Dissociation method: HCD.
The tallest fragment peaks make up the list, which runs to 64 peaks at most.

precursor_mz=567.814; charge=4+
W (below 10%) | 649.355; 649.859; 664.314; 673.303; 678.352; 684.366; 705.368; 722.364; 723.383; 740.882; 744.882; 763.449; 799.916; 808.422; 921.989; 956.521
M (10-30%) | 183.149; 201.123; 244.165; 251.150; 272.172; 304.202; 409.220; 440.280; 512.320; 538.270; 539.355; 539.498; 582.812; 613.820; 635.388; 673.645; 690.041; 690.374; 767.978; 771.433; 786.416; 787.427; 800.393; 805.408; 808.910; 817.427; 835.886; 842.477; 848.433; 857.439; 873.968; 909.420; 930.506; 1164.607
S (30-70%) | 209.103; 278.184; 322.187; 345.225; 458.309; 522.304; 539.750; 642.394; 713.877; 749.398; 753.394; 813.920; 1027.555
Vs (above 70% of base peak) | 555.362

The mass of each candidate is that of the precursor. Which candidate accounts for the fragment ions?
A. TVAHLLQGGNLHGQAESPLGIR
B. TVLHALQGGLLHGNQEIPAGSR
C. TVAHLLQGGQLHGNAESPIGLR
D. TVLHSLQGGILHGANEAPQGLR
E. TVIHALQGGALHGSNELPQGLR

(A)

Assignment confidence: near certain
Peaks accounted for: 201.123 b2; 209.103 internal-AH; 244.165 a3; 251.150 internal-HL; 278.184 y5^2; 322.187 internal-AHL; 345.225 y3; 409.220 b4; 458.309 y4; 522.304 b5; 555.362 y5; 582.812 y11^2; 635.388 b6; 642.394 y6; 649.859 b13^2; 690.041 y20^3; 690.374 y20^3 M+1; 705.368 b14-NH3^2; 713.877 b14^2; 740.882 b15-NH3^2; 744.882 y15-NH3^2; 749.398 b15^2; 753.394 y15^2; 763.449 b7; 771.433 y7; 805.408 b16-NH3^2; 808.422 y16-H2O^2; 808.910 y16-NH3^2; 813.920 b16^2; 817.427 y16^2; 842.477 y8; 848.433 b17-H2O^2; 857.439 b17^2; 873.968 y17^2; 921.989 y18-NH3^2; 930.506 y18^2; 1027.555 y10; 1164.607 y11